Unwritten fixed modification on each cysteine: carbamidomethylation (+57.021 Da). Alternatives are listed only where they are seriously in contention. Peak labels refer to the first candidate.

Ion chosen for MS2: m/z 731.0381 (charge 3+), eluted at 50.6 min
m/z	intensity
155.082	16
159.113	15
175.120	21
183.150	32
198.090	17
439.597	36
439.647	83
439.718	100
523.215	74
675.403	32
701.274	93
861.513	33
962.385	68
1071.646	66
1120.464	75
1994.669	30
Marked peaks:
y6	675.40
y8	861.51
y10	1071.65
b5	701.27
b7	962.39
b9	1120.46
b8-18(2+)	523.22
int GP	155.08
Candidate: (fo)-REEEEFNTGPLSVLTQSVK
Probability: 35%
Observed mass: 2190.092 Da

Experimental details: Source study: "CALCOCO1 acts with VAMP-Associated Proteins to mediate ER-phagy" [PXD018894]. The sample under study is from Homo sapiens. The sample: strain: Flp-In T-REx HEK293; material: cell lysate; genotype: stable expression of EGFP-CALCOCO1; treatment: bait: EGFP-CALCOCO1; extract: GFP immunoprecipitate. Digested with trypsin. Precursors were fragmented using HCD; instrument: Q Exactive.